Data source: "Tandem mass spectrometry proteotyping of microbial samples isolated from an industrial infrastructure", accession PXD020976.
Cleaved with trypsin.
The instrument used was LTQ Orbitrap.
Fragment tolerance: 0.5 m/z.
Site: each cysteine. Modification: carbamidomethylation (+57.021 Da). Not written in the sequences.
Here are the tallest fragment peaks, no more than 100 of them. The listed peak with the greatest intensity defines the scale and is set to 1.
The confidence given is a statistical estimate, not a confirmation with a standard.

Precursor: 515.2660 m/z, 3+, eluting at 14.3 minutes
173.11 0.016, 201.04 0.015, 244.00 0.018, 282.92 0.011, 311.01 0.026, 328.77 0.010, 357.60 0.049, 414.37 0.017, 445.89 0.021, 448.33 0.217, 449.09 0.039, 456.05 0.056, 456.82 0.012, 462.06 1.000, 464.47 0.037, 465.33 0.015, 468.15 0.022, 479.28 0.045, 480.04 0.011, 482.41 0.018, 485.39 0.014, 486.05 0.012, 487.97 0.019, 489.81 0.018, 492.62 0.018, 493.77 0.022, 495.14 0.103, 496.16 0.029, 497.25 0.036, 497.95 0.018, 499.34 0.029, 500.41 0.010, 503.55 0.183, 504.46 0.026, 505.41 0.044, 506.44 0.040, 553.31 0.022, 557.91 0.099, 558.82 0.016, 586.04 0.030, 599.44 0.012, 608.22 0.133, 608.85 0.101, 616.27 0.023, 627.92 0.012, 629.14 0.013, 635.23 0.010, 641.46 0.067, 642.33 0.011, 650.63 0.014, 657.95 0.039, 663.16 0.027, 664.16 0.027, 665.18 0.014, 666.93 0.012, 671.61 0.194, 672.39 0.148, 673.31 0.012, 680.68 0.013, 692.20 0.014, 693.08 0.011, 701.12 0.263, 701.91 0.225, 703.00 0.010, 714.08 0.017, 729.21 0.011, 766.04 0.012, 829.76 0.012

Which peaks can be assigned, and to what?
y9(2+) = 557.91; y10(2+) +T = 608.22; y11(2+) +V = 657.95; y12(2+) +S = 701.12; b6 = 616.27; y12-H2O(3+) = 462.06

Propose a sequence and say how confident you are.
{"AASVTWTLTEHTAR": 0.99}

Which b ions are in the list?
b6.

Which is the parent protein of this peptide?
Probable cytosol aminopeptidase (pepA, B2UAK8, Ralstonia pickettii), residues 110 to 123.